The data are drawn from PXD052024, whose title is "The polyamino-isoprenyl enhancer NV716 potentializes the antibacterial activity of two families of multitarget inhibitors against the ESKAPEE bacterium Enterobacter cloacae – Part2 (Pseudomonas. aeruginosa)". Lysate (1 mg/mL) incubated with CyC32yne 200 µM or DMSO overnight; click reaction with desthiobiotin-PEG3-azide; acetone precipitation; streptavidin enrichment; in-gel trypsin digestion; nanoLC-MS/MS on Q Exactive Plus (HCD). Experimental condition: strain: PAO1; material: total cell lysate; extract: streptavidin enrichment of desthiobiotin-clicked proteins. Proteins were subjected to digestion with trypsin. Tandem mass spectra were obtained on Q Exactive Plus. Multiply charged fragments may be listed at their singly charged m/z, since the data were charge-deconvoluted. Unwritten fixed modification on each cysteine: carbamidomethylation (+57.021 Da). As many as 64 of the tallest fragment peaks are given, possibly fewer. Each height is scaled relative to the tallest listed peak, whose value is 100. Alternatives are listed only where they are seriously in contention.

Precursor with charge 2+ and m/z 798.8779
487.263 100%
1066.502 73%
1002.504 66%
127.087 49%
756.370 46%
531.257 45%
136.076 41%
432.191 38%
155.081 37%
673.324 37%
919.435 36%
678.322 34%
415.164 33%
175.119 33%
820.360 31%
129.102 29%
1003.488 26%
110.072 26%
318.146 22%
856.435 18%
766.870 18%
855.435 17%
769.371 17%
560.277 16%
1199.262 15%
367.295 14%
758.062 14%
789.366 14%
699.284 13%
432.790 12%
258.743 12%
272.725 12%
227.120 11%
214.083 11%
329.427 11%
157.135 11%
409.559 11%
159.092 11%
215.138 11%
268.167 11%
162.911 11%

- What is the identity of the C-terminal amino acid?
  Arginine (R).

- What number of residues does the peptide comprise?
  Residues: 15.

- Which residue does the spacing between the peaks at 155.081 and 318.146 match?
  The distance between the peaks is 163.065, which fits the residue mass of tyrosine (Y), 163.063.

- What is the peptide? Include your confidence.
  PGYNVFVM(+15.99)GEPGTGR 99%

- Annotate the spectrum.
  y5 = 487.263, y10 = 1066.502, y10-CH4SO = 1002.504, a2 = 127.087, y8-CH4SO = 756.370, b5 = 531.257, Y immonium = 136.076, b4 = 432.191, b2 = 155.081, y7 = 673.324, y9 = 919.435, b6 = 678.322, b4-NH3 = 415.164, y1 = 175.119, y8 = 820.360, b3 = 318.146, y9-CH4SO M+1 = 856.435, y9-CH4SO = 855.435

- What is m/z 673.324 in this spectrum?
  The ion at m/z 673.324 is y7, corresponding to the last 7 residues (GEPGTGR), charge 1+.

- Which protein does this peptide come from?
  endopeptidase La (ALP65_100015, A0A3M5E3B1), residues 63 to 77; it is shared, with other genes numbering 5.

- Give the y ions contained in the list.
  y1, y5, y7, y8, y9 and y10.

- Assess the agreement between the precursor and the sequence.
  The calculated value is m/z 798.8774, and the resulting error is +0.6 ppm.